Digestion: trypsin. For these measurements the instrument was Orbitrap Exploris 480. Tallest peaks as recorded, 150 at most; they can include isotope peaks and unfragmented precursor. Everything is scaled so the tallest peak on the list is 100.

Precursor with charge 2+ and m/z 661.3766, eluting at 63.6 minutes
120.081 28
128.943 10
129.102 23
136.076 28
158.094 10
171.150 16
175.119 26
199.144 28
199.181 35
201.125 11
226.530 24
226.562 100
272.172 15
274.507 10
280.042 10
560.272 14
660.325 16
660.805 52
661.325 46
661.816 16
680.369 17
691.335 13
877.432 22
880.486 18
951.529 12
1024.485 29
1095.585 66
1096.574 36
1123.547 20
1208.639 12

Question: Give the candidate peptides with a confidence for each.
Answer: {"ILSGASLTLAYGR": "very strong"}

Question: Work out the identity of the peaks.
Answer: 175.119 [y1 +R]; 680.369 [y6]; 880.486 [y8 +SL]; 951.529 [y9 +A]; 1095.585 [y11 +SG]; 1208.639 [y12 +L]; 158.094 [y1-17]; 199.181 [a2]; 136.076 [imm(Y)]